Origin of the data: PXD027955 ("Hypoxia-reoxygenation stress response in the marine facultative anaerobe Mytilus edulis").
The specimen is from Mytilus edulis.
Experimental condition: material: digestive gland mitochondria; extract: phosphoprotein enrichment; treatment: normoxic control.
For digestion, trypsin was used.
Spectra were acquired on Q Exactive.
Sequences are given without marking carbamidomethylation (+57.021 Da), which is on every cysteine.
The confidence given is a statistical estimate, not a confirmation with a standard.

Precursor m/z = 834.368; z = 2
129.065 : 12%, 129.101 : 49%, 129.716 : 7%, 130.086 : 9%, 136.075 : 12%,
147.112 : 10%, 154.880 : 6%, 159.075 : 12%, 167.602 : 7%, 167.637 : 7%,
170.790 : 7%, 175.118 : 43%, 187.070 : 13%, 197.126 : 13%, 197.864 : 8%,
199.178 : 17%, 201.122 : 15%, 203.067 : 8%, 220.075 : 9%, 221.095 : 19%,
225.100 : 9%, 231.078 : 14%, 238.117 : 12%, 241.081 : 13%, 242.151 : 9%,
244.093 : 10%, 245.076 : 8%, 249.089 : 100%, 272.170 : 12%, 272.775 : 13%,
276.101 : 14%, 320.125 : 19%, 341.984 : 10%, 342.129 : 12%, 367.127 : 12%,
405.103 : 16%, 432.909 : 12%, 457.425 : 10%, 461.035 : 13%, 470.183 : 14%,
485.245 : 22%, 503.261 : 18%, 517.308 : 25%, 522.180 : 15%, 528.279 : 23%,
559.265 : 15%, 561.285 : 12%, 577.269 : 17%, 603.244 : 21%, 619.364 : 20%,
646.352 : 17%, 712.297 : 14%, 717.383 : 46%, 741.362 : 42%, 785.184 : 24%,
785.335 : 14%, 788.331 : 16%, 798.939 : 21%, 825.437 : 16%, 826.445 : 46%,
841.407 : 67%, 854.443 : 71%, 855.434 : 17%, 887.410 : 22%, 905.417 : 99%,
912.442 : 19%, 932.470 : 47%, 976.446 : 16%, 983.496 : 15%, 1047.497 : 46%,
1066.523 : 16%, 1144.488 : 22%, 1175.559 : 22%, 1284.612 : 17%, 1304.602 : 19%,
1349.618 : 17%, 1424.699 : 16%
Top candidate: M(+15.99)TASDVAAPSAM(+15.99)HTFV (confidence 90%)
Molecular formula: C70H110N18O25S2 | Cleavages seen: 7 of 15 | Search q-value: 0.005 | Organism: Mytilus edulis | Order taken from the database: M1-T2, S4-D5, P9-M12, H13-V16
Explained peaks:
a2 221.10
b2-H2O 231.08
internal VAA 242.15
b2 249.09
b3 320.13
y4-H2O 485.25
y4 503.26
b5 522.18
b6-H2O 603.24
y8-H2O 887.41
y8 905.42
y9 976.45
y10 1047.50
y13-CH4SO 1284.61